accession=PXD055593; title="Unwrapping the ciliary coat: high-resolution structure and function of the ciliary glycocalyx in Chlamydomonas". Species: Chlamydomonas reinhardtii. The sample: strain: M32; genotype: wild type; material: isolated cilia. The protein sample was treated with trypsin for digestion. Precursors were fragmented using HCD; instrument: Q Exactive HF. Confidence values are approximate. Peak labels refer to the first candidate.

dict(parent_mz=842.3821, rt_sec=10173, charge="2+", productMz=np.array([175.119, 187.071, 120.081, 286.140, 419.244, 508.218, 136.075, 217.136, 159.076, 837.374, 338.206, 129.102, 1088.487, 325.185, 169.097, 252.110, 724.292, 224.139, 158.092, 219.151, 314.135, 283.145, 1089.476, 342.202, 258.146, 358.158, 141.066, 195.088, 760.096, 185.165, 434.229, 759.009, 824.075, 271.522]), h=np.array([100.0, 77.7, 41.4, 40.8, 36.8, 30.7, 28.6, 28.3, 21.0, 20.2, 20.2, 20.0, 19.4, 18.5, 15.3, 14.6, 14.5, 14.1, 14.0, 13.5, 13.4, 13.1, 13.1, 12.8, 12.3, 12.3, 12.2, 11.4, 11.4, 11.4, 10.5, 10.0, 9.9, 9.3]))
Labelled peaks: 120.081 = imm. F, 136.075 = imm. Y, 158.092 = y1-NH3, 159.076 = a2, 175.119 = y1, 187.071 = b2, 195.088 = int. GH, 252.110 = int. GGH, 258.146 = a3, 286.140 = b3, 508.218 = y4, 724.292 = y6, 837.374 = y7, 1088.487 = y10
Interpretation: GEVFYGGHITDSMDR (prob. 0.99)
PTMs: none
Calculated monoisotopic mass: 1682.7359 Da
Explained intensity: 59%
Bonds covered: 7 of 14
Measured neutral mass: 1682.750 Da